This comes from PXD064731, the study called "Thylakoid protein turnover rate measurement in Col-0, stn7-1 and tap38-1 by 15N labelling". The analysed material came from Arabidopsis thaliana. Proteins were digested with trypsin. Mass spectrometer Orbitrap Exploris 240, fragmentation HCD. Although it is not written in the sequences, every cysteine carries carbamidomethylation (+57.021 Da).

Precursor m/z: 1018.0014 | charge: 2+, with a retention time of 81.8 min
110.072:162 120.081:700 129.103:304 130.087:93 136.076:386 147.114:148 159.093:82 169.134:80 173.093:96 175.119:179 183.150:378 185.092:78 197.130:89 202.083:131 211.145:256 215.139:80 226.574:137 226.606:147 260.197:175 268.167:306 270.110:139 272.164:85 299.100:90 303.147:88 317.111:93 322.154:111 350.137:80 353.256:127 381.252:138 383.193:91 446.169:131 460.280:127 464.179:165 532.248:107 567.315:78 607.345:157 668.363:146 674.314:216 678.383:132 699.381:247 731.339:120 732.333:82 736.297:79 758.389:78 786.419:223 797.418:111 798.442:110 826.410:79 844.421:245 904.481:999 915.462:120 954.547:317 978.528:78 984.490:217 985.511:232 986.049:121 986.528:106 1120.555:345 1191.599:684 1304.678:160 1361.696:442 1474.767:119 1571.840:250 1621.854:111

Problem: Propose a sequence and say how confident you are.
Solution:
  GGSFDPLGLATDPEAFAELK	90%
  GGSDFPLGLATDPEAFAELK	10%
These differ by one swap of neighbours.

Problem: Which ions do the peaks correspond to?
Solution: imm(F) (120.08); y1-H2O (129.10); y1-NH3 (130.09); y1 (147.11); internal AT (173.09); internal PL-CO (183.15); b3 (202.08); internal PL (211.15); y2 (260.20); internal PLG (268.17); internal SFD (350.14); internal PLGL (381.25); internal DPLG (383.19); b5-H2O (446.17); y4 (460.28); b5 (464.18); y5 (607.35); b7 (674.31); y6 (678.38); b8 (731.34); y15^2 (786.42); b9-H2O (826.41); b9 (844.42); y8 (904.48); b10 (915.46); y10 (1120.56); y11 (1191.60); y12 (1304.68); y13 (1361.70); y14 (1474.77); y15 (1571.84)